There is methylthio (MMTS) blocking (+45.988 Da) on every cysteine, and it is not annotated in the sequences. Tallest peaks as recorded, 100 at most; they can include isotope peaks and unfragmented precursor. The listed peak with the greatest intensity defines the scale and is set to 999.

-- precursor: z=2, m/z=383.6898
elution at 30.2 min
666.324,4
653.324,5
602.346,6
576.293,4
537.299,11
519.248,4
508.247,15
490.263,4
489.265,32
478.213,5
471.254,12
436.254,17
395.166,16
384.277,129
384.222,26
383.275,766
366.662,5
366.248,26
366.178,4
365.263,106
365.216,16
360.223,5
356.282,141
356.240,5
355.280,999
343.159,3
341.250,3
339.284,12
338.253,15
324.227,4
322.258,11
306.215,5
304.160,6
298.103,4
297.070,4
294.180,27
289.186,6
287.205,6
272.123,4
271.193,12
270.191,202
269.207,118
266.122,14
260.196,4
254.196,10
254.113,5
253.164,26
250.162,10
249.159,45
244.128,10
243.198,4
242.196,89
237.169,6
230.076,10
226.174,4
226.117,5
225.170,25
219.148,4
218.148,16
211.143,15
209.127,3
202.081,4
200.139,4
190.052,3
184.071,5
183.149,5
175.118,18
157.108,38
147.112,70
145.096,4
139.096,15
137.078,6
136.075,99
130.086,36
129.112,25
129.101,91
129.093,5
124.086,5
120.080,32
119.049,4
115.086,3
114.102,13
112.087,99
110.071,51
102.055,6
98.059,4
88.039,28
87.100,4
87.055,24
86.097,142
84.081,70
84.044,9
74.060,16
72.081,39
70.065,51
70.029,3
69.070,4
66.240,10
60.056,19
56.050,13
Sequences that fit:
1. NDTAAFK, fairly high
Matched intensity: 11%; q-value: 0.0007; Protein: Exosome complex component RRP40 (RRP40, Q08285); Position in protein: 218-224; Organism: Saccharomyces cerevisiae; Order not fixed by the main ion series: N1-D2
Peak assignments: 147.112: y1, 294.180: y2, 365.216: y3, 436.254: y4, 537.299: y5, 230.076: b2, 129.101: y1-H2O, 130.086: y1-NH3, 87.055: a1, 202.081: a2, 74.060: Imm-T, 84.081: Imm-K-NH3, 88.039: Imm-D, 120.080: Imm-F

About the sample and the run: The sample was sourced from Saccharomyces cerevisiae. Sample details: material: whole cell lysate, affinity pulldown eluate; medium: YPD; time: mid-exponential phase. Digestion was done with trypsin. MS/MS acquired on Q Exactive.